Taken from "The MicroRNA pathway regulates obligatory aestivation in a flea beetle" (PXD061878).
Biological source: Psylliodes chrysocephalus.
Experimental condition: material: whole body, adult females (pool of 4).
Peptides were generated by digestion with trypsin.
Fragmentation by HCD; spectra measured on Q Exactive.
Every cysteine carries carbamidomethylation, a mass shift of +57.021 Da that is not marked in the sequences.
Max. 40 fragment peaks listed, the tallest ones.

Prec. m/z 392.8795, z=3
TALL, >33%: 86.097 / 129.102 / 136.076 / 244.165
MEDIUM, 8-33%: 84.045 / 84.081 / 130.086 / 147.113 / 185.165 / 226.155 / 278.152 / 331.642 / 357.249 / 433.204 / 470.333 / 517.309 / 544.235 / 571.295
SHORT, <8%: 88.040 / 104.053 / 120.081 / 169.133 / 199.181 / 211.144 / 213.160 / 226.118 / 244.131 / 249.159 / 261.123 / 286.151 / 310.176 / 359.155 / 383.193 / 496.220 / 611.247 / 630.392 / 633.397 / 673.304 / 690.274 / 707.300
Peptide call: DKDGQYLLPK
Conf.: 99%
Modifications: none | Theoretical neutral mass: 1175.6186 Da | Matched intensity: 75% | Bond coverage: 7 of 9 | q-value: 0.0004 | Protein match: 6-phosphogluconate dehydrogenase, decarboxylating (PSYICH_LOCUS13550, A0A9P0D8A9) | Protein's organism: Psylliodes chrysocephalus | Neutral mass: 1175.617 Da
Peaks accounted for:
- imm Q-17, 84.045
- imm K-17, 84.081
- imm L/I, 86.097
- a(1), 88.040
- y(1)-18, 129.102
- y(1)-17, 130.086
- imm Y, 136.076
- y(1), 147.113
- internal-LP, 211.144
- b(2)-18, 226.118
- y(2)-18, 226.155
- b(2), 244.131
- y(2), 244.165
- y(3), 357.249
- b(3), 359.155
- y(4), 470.333
- b(5), 544.235
- y(5), 633.397
- b(6)-17, 690.274
- b(6), 707.300